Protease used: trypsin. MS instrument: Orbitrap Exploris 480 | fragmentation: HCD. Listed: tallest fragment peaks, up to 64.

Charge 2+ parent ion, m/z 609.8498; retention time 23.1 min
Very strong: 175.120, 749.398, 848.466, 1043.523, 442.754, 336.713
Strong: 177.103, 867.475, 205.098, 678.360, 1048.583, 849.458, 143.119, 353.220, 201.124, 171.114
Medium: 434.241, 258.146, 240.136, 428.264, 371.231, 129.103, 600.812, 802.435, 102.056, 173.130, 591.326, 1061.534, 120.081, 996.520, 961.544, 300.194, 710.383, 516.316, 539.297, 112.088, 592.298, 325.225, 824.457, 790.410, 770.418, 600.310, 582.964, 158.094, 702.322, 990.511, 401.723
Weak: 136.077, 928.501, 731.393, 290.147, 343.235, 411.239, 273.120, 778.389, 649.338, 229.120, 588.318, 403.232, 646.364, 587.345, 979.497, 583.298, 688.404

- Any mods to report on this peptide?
  Negative.

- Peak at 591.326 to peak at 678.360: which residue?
  Difference 87.034, in line with serine (S) (residue mass 87.032).

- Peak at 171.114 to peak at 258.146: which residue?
  It works out to 87.032, which fits serine (S) (residue mass 87.032).

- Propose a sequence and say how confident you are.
    AVSLVASYPGVR 99%

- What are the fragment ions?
  112.088 imm. R-17, 136.077 imm. Y, 143.119 a(2), 158.094 y(1)-17, 171.114 b(2), 173.130 int. SL-28, 175.120 y(1), 201.124 int. SL, 240.136 b(3)-18, 258.146 b(3), 300.194 int. VSL, 343.235 a(4), 353.220 b(4)-18, 371.231 b(4), 411.239 y(4)-17, 428.264 y(4), 591.326 y(5), 678.360 y(6), 731.393 y(7)-18, 749.398 y(7), 848.466 y(8), 961.544 y(9), 1048.583 y(10)
Probably co-isolated: GFEPDRLLDR, 2+, precursor 609.32. Ions: 205.098 b(2), 290.147 y(2), 403.232 y(3), 516.316 y(4), 702.322 b(6), 1043.523 b(9)